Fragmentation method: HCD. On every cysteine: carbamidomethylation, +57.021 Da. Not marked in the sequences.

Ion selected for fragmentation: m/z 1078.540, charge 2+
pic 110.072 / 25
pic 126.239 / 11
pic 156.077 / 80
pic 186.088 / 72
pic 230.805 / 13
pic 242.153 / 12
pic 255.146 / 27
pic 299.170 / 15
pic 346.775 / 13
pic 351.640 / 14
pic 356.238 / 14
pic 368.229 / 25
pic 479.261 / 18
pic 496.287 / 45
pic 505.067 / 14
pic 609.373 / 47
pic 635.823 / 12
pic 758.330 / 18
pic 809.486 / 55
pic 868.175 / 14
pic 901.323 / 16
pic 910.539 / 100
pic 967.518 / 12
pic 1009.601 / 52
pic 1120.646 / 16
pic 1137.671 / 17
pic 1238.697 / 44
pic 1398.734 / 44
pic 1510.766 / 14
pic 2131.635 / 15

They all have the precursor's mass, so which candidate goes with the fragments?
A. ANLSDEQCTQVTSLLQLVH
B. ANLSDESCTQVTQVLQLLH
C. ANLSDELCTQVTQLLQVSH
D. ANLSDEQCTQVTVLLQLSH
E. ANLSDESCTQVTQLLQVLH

The answer is A.

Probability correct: 99%
Interpreted peaks: H immonium = 110.07 | y1 = 156.08 | b2 = 186.09 | y2 = 255.15 | b3 = 299.17 | y3 = 368.23 | y4-NH3 = 479.26 | y4 = 496.29 | y5 = 609.37 | b7 = 758.33 | y7 = 809.49 | b8-NH3 = 901.32 | y8 = 910.54 | y9 = 1009.60 | y10-NH3 = 1120.65 | y10 = 1137.67 | y11 = 1238.70 | y12 = 1398.73